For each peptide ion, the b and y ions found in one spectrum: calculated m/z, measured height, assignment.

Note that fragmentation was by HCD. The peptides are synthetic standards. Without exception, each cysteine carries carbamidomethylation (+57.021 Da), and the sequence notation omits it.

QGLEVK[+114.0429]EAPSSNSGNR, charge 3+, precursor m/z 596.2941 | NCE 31
[175.119]=2 = y1
[186.087]=5 = b2
[299.171]=6 = b3
[346.183]=5 = y3
[385.214]=1 = b6++
[409.691]=58 = y8++
[428.214]=5 = b4
[433.215]=10 = y4
[445.210]=7 = y9++
[485.254]=1 = b8++
[527.282]=7 = b5
[547.258]=12 = y5
[630.800]=7 = y11++
[634.290]=24 = y6
[680.334]=6 = y12++
[721.322]=31 = y7
[744.856]=1 = y13++
[769.420]=2 = b6
[818.375]=100 = y8
[889.412]=14 = y9
[898.463]=1 = b7
[969.500]=3 = b8
[1018.455]=10 = y10

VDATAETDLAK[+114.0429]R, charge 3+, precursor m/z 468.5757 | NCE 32
[175.119]=24 = y1
[215.103]=49 = b2
[244.651]=1 = y3++
[286.140]=11 = b3
[301.193]=5 = y4++
[358.706]=1 = y5++
[387.187]=6 = b4
[409.230]=5 = y6++
[417.257]=35 = y2
[458.225]=6 = b5
[473.751]=2 = y7++
[488.294]=100 = y3
[509.270]=3 = y8++
[559.794]=3 = y9++
[587.267]=5 = b6
[601.378]=66 = y4
[688.315]=1 = b7
[716.405]=64 = y5
[803.342]=4 = b8
[817.453]=79 = y6
[946.495]=49 = y7
[1017.532]=31 = y8
[1118.580]=5 = y9

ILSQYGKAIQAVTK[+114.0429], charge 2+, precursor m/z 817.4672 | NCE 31
[227.175]=16 = b2
[261.156]=53 = y1
[314.207]=3 = b3
[362.203]=100 = y2
[442.266]=3 = b4
[461.272]=12 = y3
[532.309]=6 = y4
[551.816]=1 = b10++
[587.335]=4 = b11++
[605.329]=5 = b5
[660.367]=4 = y5
[662.351]=2 = b6
[687.393]=1 = b13++
[704.383]=5 = y12++
[773.452]=2 = y6
[790.446]=4 = b7
[844.489]=4 = y7
[861.483]=12 = b8
[972.584]=2 = y8
[974.567]=9 = b9
[1029.605]=10 = y9
[1102.625]=4 = b10
[1173.663]=7 = b11
[1192.668]=6 = y10
[1272.731]=9 = b12
[1373.779]=3 = b13
[1407.759]=5 = y12

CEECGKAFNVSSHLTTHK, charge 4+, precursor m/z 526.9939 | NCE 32
[147.113]=100 = y1
[284.172]=25 = y2
[290.081]=100 = b2
[368.709]=25 = y6++
[385.219]=15 = y3
[412.225]=35 = y7++
[418.157]=10 = b7++
[419.123]=55 = b3
[455.741]=45 = y8++
[486.267]=75 = y4
[502.875]=10 = b13+++
[505.275]=45 = y9++
[509.607]=15 = y14+++
[548.713]=10 = b9++
[562.296]=60 = y10++
[562.951]=70 = y15+++
[599.351]=70 = y5
[605.965]=75 = y16+++
[635.831]=55 = y11++
[648.979]=15 = y17+++
[671.349]=60 = y12++
[736.410]=35 = y6
[823.442]=35 = y7
[910.474]=65 = y8

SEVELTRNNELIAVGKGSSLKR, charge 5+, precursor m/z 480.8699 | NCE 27
[175.119]=9 = y1
[217.082]=61 = b2
[303.214]=1 = y2
[311.194]=3 = y9+++
[316.150]=8 = b3
[324.195]=2 = y6++
[334.873]=9 = y10+++
[372.568]=11 = y11+++
[388.243]=4 = y7++
[410.263]=2 = y12+++
[416.754]=31 = y8++
[445.193]=3 = b4
[466.288]=35 = y9++
[501.806]=100 = y10++
[503.330]=3 = y4
[558.348]=66 = y11++
[581.339]=4 = y16+++
[586.781]=13 = b10++
[590.362]=2 = y5
[614.890]=18 = y12++
[615.022]=20 = y17+++
[643.323]=3 = b11++
[647.383]=21 = y6
[652.716]=58 = y18+++
[679.412]=2 = y13++
[695.731]=30 = y19+++
[775.478]=1 = y7
[832.500]=8 = y8
[931.568]=1 = y9
[1002.605]=1 = y10
[1172.554]=2 = b10
[1285.638]=1 = b11